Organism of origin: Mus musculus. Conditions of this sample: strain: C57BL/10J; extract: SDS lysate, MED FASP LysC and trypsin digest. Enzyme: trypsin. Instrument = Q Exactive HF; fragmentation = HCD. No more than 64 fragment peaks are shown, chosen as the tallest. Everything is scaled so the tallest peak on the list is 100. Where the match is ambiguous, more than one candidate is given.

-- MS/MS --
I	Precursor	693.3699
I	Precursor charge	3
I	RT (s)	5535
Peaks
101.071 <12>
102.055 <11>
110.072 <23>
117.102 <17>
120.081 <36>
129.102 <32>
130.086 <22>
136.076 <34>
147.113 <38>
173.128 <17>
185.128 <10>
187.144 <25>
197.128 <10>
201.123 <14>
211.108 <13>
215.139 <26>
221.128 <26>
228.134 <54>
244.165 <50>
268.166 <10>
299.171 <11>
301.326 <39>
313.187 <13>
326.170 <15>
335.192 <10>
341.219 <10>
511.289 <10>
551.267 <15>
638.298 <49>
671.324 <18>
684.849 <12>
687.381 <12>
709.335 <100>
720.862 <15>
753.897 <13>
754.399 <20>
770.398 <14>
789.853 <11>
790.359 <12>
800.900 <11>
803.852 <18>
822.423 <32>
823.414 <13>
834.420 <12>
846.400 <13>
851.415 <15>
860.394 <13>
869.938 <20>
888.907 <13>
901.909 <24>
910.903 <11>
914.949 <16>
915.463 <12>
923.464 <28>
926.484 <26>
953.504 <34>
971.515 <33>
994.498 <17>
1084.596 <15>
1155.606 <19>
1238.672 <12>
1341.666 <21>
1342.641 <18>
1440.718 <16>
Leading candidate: ELDTRVIGSIATIASSESTK (probable, 90%)
PTMs: none; Monoisotopic mass: 2077.0903 Da; Error: -1.2 ppm; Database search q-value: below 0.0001; Species: Mus musculus; Observed mass: 2077.088 Da
Fragment matches: 102.055: a1, 129.102: y1-H2O, 130.086: y1-NH3, 147.113: y1, 215.139: a2, 335.192: y3, 551.267: y5, 638.298: y6, 709.335: y7, 822.423: y8, 923.464: y9, 953.504: b9-H2O, 971.515: b9, 994.498: y10, 1084.596: b10, 1238.672: b12-H2O